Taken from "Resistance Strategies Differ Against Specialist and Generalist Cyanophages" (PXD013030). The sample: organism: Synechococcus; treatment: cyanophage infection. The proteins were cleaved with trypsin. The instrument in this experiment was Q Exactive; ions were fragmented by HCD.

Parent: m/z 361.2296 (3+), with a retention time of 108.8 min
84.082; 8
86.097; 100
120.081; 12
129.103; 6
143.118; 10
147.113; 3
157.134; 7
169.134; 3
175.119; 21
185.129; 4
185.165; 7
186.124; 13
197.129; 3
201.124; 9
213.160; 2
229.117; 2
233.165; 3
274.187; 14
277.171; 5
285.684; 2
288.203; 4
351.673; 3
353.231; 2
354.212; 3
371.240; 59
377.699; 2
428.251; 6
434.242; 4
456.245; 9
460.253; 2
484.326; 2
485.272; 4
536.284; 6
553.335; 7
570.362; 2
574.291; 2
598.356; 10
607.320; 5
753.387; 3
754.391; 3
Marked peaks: {"y1": 175.119, "y2": 274.187, "y3": 371.240, "y3^2": 186.124, "y4": 484.326, "b4": 485.272, "b5": 598.356, "y3-H2O": 353.231, "y3-NH3": 354.212, "a1": 143.118, "a5": 570.362, "internal PV-CO": 169.134, "internal PV": 197.129, "internal DL-CO": 201.124, "internal DL": 229.117, "internal KADL": 428.251, "immonium K-NH3": 84.082, "immonium L/I": 86.097}
Proposed peptides:
#1 [Carbamidomethyl]-IKADLIPVR: 55%
#2 IK[Carbamidomethyl]ADLIPVR: 15%
#3 anything else: 30%
Observed mass: 1080.667 Da